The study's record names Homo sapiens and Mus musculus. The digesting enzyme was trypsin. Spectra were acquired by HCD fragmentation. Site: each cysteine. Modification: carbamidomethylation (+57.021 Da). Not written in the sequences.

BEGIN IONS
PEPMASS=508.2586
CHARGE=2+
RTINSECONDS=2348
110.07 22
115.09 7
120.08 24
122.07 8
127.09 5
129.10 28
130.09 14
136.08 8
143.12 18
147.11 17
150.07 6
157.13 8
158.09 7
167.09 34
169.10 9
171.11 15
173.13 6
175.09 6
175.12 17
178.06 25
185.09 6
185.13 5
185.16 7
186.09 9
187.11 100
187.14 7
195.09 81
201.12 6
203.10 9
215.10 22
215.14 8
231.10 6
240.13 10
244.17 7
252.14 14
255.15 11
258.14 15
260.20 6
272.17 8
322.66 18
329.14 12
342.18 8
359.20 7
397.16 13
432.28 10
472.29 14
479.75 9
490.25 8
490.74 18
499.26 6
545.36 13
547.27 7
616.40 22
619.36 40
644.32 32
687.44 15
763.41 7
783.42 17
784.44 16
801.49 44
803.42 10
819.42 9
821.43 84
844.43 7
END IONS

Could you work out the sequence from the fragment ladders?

Converting the precursor at m/z 508.2586 (2+) to neutral mass gives 1014.503 Da.

Series: y; read from: C-terminus; start: water plus a proton (19.018):
y1 175.12: +156.10 = R
y2 272.17: +97.05 = P
y3 359.20: +87.03 = S
y4 472.29: +113.09 = L/I
y5 619.36: +147.07 = F
y 821.43: +202.07 = a gap (could be A + M, or D + S, in either order)
Spacing between the final y ion and MH+: 194.08 = a gap (could be G + H, in either order)

With a proton (1.007) as the starting point, the b ladder from the N-terminus reads:
b2 195.09: +194.08 = a gap (could be G + H, in either order)
b 397.16: +202.07 = a gap (could be A + M, or D + S, in either order)

Result: <gap 194.08><gap 202.07>FLSPR, incomplete where a mass is shown. Mass does not tell L from I, so L stands for either.

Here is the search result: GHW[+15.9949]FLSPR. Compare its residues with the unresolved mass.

194.08 Da is GH, whose residues add up to 194.080.
202.07 Da is W[+15.9949], whose residues add up to 202.074.
Its calculated mass is 1014.504 Da, and the precursor gives 1014.503.

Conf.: 90%
Ion assignments: 110.07: imm(H) | 120.08: imm(F) | 158.09: y1-NH3 | 167.09: a2 | 175.12: y1 | 195.09: b2 | 255.15: y2-NH3 | 272.17: y2 | 342.18: y3-NH3 | 359.20: y3 | 397.16: b3 | 472.29: y4 | 479.75: y7 2+ | 499.26: p-H2O 2+ | 619.36: y5 | 803.42: y6-H2O | 821.43: y6